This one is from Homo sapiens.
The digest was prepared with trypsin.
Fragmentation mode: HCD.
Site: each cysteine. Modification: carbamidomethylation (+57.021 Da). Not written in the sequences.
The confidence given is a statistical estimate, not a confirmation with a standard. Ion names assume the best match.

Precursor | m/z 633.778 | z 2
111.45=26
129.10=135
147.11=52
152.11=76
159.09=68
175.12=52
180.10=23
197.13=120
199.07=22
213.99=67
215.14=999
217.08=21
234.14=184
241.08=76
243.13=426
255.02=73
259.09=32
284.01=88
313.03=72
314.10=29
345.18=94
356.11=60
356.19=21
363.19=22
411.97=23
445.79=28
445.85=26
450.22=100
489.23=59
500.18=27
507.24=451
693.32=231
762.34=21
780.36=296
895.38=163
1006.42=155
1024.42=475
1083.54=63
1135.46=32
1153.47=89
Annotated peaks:
y1-H2O 129.10
y1 147.11
immonium W 159.09
SE-H2O internal 199.07
a2 215.14
SE internal 217.08
y2 234.14
EE-H2O internal 241.08
b2 243.13
EE internal 259.09
y3-H2O 345.18
y3 363.19
y4 450.22
y5-H2O 489.23
y5 507.24
y6 693.32
y7-H2O 762.34
y7 780.36
y8 895.38
y9-H2O 1006.42
y9 1024.42
y10-H2O 1135.46
y10 1153.47
Matches: {"LEEDSWGSESK": "99%"}
Intensity explained: 83% | Bonds covered: 10 of 10 | Protein match: Zinc finger and SCAN domain-containing protein 20 (ZSCAN20, P17040) | Species: Homo sapiens | Neutral mass: 1265.541 Da | Order taken from the database: none